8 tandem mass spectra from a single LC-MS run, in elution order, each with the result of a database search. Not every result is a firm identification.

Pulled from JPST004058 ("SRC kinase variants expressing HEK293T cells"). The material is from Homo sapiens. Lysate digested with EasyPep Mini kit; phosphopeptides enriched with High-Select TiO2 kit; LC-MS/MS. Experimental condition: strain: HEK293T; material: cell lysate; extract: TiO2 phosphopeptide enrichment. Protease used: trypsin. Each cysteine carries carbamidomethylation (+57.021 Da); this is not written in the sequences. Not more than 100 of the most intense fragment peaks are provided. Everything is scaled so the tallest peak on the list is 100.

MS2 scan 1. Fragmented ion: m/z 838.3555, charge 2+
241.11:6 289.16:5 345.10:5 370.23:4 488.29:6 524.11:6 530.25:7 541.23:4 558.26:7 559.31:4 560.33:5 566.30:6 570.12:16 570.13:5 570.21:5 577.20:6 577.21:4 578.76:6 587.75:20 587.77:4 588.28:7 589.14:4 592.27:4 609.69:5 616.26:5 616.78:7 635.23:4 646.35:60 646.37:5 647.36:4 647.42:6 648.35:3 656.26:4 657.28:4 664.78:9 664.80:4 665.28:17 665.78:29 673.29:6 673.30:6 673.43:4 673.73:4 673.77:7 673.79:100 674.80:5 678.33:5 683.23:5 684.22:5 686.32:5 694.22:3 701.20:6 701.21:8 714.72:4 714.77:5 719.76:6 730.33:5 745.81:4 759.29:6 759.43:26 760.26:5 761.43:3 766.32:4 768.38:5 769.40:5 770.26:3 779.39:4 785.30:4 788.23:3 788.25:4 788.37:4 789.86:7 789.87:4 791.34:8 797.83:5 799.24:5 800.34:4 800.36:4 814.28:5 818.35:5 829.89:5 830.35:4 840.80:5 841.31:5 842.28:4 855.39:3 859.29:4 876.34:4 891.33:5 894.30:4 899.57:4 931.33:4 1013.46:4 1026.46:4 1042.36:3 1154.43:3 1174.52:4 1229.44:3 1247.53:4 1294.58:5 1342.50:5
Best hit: YGIY(+79.97)AVENEHMNR, 90%
Theoretical neutral mass: 1674.6862 Da
Peak assignments: {"289.16": "y2", "577.20": "b4", "800.34": "y6", "876.34": "b7", "1342.50": "y10"}

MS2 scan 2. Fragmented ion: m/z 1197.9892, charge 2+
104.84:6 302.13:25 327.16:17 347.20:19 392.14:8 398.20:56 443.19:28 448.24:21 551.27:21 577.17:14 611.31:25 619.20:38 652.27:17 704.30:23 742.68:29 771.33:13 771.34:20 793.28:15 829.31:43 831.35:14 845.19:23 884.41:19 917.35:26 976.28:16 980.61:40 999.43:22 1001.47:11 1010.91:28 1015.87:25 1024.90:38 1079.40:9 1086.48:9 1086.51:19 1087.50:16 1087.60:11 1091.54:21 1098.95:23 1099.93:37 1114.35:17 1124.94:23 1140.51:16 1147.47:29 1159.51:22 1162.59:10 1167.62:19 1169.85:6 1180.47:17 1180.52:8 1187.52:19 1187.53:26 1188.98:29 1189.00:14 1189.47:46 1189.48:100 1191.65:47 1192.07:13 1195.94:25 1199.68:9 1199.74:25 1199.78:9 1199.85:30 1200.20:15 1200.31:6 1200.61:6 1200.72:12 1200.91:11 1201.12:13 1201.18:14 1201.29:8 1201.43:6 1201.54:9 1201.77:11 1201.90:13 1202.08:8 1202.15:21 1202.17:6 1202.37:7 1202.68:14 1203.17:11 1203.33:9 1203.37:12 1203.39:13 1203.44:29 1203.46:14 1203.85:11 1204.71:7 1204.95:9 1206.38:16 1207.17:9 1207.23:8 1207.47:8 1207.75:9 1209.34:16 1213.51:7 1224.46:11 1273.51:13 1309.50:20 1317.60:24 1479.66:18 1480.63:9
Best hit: TPQASTY(+79.97)SYETSDLCYTAEK, 85% or TPQASTYSY(+79.97)ETSDLCYTAEK, 10%
Positional isomers that this scan does not fully resolve.
Theoretical neutral mass: 2393.9611 Da
Peak assignments under the best match: {"327.16": "b3", "347.20": "y3", "398.20": "b4", "448.24": "y4", "611.31": "y5", "771.33": "y6", "829.31": "b7", "884.41": "y7", "999.43": "y8", "1079.40": "b9", "1086.48": "y9", "1098.95": "y18^2+", "1147.47": "y19^2+", "1187.53": "y10", "1188.98": "precursor-H2O^2+", "1189.48": "precursor-NH3^2+", "1309.50": "b11"}

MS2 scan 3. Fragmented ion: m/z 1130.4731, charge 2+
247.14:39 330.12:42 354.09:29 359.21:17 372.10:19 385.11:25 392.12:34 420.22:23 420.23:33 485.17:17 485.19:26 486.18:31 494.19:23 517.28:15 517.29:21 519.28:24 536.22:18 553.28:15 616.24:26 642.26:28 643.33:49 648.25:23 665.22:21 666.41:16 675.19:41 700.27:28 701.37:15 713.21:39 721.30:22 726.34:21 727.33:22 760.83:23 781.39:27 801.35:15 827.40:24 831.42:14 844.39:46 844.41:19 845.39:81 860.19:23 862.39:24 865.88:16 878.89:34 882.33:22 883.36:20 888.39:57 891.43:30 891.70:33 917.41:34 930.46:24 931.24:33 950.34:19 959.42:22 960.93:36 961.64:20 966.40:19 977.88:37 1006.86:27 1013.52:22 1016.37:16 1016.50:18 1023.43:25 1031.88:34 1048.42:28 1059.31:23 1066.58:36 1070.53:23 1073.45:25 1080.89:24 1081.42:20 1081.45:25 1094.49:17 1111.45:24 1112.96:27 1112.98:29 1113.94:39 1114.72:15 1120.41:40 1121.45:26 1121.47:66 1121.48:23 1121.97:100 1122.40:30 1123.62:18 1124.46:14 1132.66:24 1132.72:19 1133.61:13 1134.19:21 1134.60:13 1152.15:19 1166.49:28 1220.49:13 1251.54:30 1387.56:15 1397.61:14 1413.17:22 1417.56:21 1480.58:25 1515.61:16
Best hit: QY(+79.97)LPGNEQGVACSGSDPSWK, 90%
Theoretical neutral mass: 2258.9304 Da
Peak assignments: {"354.09": "b2-H2O", "372.10": "b2", "420.22": "y3", "485.17": "b3", "517.28": "y4", "845.39": "y8-H2O", "882.33": "b7", "888.39": "y17^2+", "1023.43": "y9", "1121.47": "precursor-H2O^2+", "1121.97": "precursor-NH3^2+", "1166.49": "b10", "1220.49": "b11-NH3"}

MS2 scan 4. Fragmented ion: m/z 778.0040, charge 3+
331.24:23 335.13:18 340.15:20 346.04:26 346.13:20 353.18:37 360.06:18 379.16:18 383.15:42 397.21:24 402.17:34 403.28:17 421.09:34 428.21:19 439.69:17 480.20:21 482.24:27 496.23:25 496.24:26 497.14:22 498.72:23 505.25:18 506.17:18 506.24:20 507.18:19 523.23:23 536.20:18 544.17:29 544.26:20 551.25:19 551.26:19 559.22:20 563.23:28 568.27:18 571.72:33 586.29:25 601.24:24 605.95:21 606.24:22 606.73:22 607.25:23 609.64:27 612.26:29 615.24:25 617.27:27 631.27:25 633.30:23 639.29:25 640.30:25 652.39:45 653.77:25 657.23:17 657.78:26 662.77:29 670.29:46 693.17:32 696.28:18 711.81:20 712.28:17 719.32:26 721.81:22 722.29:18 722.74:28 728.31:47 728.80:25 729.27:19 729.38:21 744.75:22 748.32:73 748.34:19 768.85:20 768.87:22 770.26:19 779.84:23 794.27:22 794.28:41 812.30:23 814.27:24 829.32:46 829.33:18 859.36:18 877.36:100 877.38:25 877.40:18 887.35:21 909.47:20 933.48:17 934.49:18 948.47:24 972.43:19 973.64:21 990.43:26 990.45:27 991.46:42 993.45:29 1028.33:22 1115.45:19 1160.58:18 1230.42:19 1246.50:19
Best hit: QQIESY(+79.97)PTDSILEDQSDQR, 85% or anything else, 15%
Theoretical neutral mass: 2330.9904 Da
Peak assignments: {"353.18": "b3-NH3", "482.24": "b4-NH3", "505.25": "y4", "568.27": "b5-H2O", "586.29": "b5", "633.30": "y5", "748.32": "y6", "812.30": "b6-NH3", "829.32": "b6", "859.36": "y7-H2O", "877.36": "y7", "972.43": "y8-H2O", "990.45": "y8"}

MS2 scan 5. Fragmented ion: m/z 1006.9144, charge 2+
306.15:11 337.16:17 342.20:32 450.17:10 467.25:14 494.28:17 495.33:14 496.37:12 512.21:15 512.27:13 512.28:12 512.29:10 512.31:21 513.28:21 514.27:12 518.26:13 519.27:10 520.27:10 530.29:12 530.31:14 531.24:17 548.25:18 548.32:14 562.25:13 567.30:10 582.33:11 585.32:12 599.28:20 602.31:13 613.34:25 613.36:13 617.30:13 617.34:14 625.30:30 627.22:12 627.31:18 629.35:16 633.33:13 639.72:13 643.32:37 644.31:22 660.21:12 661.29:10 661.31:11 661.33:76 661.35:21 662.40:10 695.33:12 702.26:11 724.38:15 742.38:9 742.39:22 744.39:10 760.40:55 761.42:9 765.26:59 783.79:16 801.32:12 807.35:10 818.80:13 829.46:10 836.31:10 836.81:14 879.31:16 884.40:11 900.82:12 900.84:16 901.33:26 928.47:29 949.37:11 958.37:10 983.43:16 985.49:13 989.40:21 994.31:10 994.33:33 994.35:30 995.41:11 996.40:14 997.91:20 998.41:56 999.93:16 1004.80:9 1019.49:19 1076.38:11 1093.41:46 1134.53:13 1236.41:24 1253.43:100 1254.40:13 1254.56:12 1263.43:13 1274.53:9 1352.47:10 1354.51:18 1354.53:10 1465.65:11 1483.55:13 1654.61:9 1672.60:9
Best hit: VLESTMVCVDNSEY(+79.97)MR, 99%
Theoretical neutral mass: 2011.8091 Da
Peak assignments: {"306.15": "y2", "342.20": "b3", "512.27": "b5-H2O", "530.29": "b5", "627.22": "y9^2+", "633.33": "a6", "643.32": "b6-H2O", "660.21": "y4-H2O", "661.33": "b6", "742.38": "b7-H2O", "760.40": "b7", "765.26": "y5", "783.79": "y12-H2O^2+", "836.31": "y13^2+", "836.81": "y13^2+ isotope", "879.31": "y6", "900.84": "y14^2+", "901.33": "y14^2+ isotope", "994.33": "y7", "997.91": "precursor-H2O^2+", "998.41": "precursor-NH3^2+", "1019.49": "b9", "1076.38": "y8-NH3", "1093.41": "y8", "1134.53": "b10", "1236.41": "y9-NH3", "1253.43": "y9", "1483.55": "y11", "1654.61": "y13-NH3"}

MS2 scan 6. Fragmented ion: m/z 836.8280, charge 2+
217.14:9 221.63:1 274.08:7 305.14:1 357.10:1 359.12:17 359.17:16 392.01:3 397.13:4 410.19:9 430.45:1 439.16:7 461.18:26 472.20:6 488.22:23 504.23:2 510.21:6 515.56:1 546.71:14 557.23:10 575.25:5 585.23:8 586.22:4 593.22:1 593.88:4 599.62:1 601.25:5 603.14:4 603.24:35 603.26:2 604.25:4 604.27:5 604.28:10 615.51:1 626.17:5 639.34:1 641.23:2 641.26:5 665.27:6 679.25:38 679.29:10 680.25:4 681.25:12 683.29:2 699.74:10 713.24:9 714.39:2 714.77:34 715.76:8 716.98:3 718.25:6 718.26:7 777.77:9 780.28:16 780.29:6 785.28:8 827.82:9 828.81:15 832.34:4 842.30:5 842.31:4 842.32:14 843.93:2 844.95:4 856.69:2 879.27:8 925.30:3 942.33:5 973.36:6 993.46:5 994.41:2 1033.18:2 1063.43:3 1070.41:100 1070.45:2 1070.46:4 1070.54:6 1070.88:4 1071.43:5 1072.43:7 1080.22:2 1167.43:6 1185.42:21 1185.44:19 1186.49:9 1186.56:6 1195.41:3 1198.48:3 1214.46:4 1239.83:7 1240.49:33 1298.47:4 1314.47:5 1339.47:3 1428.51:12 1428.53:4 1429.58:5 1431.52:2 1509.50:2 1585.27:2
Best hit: LMNEDPMYSMY(+79.97)AK, 99%
Theoretical neutral mass: 1671.6384 Da
Peak assignments: {"217.14": "a2", "359.12": "internal NED", "359.17": "b3", "461.18": "y3", "488.22": "b4", "575.25": "a5", "585.23": "b5-H2O", "586.22": "b5-NH3", "593.22": "y9^2+", "603.24": "b5", "679.25": "y5", "714.77": "y11^2+", "780.29": "y12^2+", "827.82": "precursor-H2O^2+", "842.31": "y6", "973.36": "y7", "994.41": "b8", "1063.43": "b9-H2O", "1070.41": "y8", "1167.43": "y9-H2O", "1185.44": "y9", "1314.47": "y10", "1428.53": "y11", "1509.50": "b12-NH3"}

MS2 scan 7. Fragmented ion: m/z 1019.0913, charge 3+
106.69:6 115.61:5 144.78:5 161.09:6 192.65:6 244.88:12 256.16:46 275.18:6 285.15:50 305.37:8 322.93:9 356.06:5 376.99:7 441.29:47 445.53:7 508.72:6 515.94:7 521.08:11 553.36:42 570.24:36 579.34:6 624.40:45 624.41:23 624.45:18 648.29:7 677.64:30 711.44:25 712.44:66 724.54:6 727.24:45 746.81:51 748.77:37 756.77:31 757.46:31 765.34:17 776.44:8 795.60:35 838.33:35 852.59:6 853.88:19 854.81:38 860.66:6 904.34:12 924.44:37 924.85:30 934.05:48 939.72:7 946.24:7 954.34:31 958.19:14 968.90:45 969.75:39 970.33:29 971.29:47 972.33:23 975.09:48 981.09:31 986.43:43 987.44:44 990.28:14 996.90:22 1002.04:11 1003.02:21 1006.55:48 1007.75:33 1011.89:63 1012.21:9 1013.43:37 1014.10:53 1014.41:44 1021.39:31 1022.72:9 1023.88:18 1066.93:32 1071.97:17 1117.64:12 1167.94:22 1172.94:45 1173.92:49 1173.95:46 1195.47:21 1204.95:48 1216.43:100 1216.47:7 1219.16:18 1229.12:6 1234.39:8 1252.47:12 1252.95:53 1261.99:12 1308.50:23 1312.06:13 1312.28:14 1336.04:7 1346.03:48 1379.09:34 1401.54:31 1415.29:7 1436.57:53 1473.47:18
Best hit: LAALALASSENSS(+79.97)ST(+79.97)PEECEEMSEKPK, 5% or LAALALASSENSS(+79.97)S(+79.97)TPEECEEMSEKPK, 5% or LAALALASSENS(+79.97)SST(+79.97)PEECEEMSEKPK, 5% or LAALALASSENSSS(+79.97)T(+79.97)PEECEEMSEKPK, 5% or anything else, 80%
Positional isomers that this scan does not fully resolve.
Peak assignments under the best match: {"553.36": "b6", "624.41": "b7", "711.44": "b8", "746.81": "y12^2+", "986.43": "precursor-H3PO4^3+", "1013.43": "precursor-NH3^3+", "1172.94": "y19^2+", "1216.43": "y20^2+", "1308.50": "y22^2+"}

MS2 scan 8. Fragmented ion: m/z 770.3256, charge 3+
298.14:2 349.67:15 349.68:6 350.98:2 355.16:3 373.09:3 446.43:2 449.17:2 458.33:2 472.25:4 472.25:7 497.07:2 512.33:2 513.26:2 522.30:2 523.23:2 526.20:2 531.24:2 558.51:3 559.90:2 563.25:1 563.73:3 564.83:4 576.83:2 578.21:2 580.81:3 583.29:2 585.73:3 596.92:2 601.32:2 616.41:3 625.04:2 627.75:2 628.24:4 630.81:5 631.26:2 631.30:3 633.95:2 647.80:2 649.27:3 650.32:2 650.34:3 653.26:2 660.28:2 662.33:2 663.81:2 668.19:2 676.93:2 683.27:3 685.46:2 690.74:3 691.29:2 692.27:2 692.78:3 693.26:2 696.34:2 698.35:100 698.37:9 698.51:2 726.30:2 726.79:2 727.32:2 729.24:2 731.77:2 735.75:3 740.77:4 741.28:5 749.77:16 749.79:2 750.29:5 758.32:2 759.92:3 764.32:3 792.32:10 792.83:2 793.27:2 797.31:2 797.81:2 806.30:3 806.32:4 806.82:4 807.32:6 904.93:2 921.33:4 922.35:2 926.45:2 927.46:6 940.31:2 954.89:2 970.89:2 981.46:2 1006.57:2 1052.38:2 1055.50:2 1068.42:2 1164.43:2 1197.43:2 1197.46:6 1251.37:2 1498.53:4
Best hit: KEDGTFY(+79.97)EFGEDIPEAPER, 99%
Theoretical neutral mass: 2307.9573 Da
Peak assignments: {"298.14": "internal PEA", "349.67": "y6^2+", "355.16": "b3-H2O", "449.17": "internal FGED", "472.25": "y4", "531.24": "b5", "583.29": "y5-H2O", "627.75": "b10^2+", "683.27": "b11-H2O^2+", "692.27": "b11^2+", "698.35": "y6", "740.77": "b12-H2O^2+", "741.28": "b12-H2O^2+ isotope", "749.77": "b12^2+", "764.32": "precursor-H2O^3+", "797.31": "b13-H2O^2+", "797.81": "b13-NH3^2+", "806.32": "b13^2+", "806.82": "b13^2+ isotope", "807.32": "y13-H2O^2+", "921.33": "b7", "926.45": "y8", "954.89": "b16^2+", "1055.50": "y9", "1197.46": "b9", "1498.53": "b12"}